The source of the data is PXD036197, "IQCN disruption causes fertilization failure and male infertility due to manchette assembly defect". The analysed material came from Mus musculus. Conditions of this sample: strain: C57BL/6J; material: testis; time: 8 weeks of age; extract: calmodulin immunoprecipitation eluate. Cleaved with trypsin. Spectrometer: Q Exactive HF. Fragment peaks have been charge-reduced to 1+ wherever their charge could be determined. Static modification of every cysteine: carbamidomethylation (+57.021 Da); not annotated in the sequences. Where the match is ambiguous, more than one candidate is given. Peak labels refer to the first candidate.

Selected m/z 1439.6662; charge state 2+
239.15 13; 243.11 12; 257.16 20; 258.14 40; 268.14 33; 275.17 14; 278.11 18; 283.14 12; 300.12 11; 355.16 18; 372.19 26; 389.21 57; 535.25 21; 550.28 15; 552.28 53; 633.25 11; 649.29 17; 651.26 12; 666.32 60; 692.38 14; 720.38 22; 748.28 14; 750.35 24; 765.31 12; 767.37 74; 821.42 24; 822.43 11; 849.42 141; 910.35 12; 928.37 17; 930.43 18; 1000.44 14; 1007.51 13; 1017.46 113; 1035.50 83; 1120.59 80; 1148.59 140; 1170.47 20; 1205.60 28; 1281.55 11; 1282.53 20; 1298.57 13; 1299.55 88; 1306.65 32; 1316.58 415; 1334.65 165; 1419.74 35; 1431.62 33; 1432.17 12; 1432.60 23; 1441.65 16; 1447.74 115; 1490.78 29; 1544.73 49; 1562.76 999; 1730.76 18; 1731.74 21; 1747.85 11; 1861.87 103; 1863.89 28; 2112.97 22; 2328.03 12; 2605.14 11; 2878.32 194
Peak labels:
int. NQ: 243.11
y2-H2O: 257.16
y2-NH3: 258.14
b2: 268.14
y2: 275.17
int. NY: 278.11
int. PGQ: 283.14
int. DPS: 300.12
y3-NH3: 372.19
y3: 389.21
y4-NH3: 535.25
b5: 550.28
y4: 552.28
y5-NH3: 649.29
int. PSDSYT: 651.26
y5: 666.32
a7: 692.38
b7: 720.38
y6-NH3: 750.35
y6: 767.37
b8: 849.42
y7: 930.43
y8-NH3: 1000.44
a9: 1007.51
y8: 1017.46
b9: 1035.50
a10: 1120.59
b10: 1148.59
b11: 1205.60
y11-H2O: 1298.57
y11-NH3: 1299.55
a12: 1306.65
y11: 1316.58
b12: 1334.65
a13: 1419.74
b13: 1447.74
b14: 1562.76
y15: 1730.76
b17: 1861.87
precursor: 2878.32
Candidate peptides:
1) [-17.0265]-QRPGQGLEWIGEIDPSDSYTNYNQK, probability 0.99
Elemental formula: C126H184N34O44; Monoisotopic mass: 2877.3206 Da; Precursor error: -0.9 ppm; Intensity explained: 88%; Backbone bonds with an ion: 17 of 24; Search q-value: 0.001